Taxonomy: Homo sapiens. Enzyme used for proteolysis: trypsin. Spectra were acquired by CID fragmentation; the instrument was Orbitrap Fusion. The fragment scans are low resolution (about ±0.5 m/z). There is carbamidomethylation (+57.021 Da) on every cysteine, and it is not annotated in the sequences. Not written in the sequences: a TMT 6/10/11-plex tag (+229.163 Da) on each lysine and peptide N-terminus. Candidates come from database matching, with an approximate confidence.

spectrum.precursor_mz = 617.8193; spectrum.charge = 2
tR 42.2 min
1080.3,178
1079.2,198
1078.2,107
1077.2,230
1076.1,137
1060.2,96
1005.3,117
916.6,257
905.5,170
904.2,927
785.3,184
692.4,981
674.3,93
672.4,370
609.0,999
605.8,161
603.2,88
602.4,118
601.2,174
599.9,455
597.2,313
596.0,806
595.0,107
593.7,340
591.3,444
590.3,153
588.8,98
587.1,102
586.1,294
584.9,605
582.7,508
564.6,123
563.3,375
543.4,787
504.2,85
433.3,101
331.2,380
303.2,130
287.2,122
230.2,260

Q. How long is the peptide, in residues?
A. 9 residues.

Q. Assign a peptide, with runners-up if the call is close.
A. TPDEIMSGR
ID confidence: almost certain, 99%

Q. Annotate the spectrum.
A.
303.2 a1
331.2 b1
433.3 y4-NH3
543.4 b3
563.3 y5
609.0 parent-H2O 2+
672.4 b4
692.4 y6
785.3 b5
904.2 y8
916.6 b6